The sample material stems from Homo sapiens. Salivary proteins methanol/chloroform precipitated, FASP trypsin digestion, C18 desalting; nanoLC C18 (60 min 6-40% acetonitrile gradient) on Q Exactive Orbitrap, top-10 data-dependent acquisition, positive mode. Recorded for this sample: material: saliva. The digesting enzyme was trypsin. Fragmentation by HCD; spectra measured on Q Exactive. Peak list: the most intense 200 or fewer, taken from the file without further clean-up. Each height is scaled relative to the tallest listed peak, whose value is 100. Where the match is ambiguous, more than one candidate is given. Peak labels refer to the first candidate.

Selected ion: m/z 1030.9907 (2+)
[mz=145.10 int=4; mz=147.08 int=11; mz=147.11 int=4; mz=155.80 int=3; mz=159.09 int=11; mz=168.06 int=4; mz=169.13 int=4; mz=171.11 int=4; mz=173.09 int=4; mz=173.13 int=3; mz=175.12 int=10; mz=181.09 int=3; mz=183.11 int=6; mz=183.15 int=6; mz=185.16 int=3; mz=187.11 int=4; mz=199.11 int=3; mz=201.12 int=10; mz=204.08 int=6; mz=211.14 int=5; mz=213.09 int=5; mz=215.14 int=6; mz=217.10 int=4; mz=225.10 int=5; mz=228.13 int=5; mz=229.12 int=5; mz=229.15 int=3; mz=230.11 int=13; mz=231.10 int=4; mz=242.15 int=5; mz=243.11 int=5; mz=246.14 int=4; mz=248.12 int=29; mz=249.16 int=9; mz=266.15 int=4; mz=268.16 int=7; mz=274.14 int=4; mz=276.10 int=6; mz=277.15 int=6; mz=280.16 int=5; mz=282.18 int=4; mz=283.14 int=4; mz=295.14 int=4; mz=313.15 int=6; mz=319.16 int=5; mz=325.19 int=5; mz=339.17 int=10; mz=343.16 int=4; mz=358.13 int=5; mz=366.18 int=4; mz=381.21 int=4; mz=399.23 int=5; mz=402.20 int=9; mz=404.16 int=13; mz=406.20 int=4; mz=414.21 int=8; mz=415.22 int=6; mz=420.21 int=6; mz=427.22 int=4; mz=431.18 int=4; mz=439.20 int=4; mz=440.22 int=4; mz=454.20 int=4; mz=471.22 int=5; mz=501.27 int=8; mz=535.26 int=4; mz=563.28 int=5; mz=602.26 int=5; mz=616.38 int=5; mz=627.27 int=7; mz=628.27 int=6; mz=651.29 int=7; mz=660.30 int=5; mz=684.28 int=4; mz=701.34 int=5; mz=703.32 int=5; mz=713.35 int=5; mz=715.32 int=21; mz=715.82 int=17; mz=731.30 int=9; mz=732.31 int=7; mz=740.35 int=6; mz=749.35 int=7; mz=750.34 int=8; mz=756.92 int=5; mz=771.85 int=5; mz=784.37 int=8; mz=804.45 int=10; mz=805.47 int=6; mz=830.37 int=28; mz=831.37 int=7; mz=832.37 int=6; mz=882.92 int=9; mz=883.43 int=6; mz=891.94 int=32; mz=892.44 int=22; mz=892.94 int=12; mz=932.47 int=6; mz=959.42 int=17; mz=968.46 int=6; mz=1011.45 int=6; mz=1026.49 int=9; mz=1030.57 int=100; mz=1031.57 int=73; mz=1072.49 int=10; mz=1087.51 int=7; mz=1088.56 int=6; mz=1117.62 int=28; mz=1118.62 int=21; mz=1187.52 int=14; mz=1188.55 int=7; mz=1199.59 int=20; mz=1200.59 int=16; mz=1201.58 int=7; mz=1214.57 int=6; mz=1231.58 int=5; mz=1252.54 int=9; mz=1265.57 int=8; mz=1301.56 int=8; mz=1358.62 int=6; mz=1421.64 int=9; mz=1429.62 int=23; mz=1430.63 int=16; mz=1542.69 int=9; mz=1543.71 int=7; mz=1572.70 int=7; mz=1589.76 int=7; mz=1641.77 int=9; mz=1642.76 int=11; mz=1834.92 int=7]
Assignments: y(1) +Q 147.08; y(2) +T 248.12; y(3) +A 319.16; y(4) +T 420.21; b(3) +KC[+57.0215]D 404.16; b(5) +PT 602.26; b(6) +E 731.30; b(7) +V 830.37; b(8) +E 959.42; b(9) +L 1072.49; b(10) +D 1187.52; b(11) +N 1301.56; b(11)++ 651.29; b(12) +Q 1429.62; b(12)++ 715.32; b(13) +I 1542.69; b(13)++ 771.85; b(14) +V 1641.77; y(2)-H2O 230.11; y(2)-NH3 231.10; y(4)-H2O 402.20; y(11)-NH3 1214.57; internal-LDN 343.16; internal-DNQ 358.13; internal-LDNQ 471.22; b(12)++ 13C 715.82; b(7) 13C 831.37; b(7) 13C2 832.37; b(12) 13C 1430.63
Best candidate: KC[+57.0215]DPTEVELDNQIVTATQ
Confidence: very high, 99%
Mass error: -3.1 ppm
Matched intensity: 27%
Cleavages seen: 14 of 17
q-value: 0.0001
Organism: Homo sapiens
Neutral mass: 2059.967 Da
Peptide ends: one end was not made by the enzyme
Stretches of unproven order: K1-D3, P4-T5